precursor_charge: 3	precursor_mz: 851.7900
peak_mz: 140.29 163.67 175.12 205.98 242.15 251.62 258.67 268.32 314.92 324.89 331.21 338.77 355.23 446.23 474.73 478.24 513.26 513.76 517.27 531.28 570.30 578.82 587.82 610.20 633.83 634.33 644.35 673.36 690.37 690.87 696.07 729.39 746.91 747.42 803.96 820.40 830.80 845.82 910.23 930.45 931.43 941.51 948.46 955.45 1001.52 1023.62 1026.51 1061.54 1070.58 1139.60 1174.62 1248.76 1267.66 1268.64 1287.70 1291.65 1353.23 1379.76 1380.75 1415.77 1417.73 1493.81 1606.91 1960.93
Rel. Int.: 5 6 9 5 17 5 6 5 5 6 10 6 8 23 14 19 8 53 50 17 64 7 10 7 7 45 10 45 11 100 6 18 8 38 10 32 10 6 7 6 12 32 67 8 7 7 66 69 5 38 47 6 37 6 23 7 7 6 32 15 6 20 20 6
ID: [+304.2054]-YFNPEAIQILIQM[+15.9949]GVANGVR
Conf.: 90%
Modified residues: an iTRAQ 8-plex tag on the N-terminus and oxidation on M13; Chemical formula: C108[13C]7H185N30[15N]O32S; Theoretical neutral mass: 2552.3728 Da; Error: -9.6 ppm; Share of listed intensity explained: 21%; Backbone bonds with an ion: 9 of 19; Protein's organism: Phaeodactylum tricornutum; Measured neutral mass: 2552.348 Da; Residues the ladder does not order: Y1-N3, P4-A6, Q12-N17, G18-V19
What each peak is:
175.12: y1
331.21: y3
355.23: internal IQI
578.82: y11-NH3^2
729.39: b3
930.45: y9-NH3
1026.51: b6
1139.60: b7
1267.66: b8
1380.75: b9
1493.81: b10
1606.91: b11

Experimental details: Species of origin: Phaeodactylum tricornutum. The sample: material: cells. The proteins underwent trypsin digestion. Note that the instrument was LTQ Orbitrap Velos.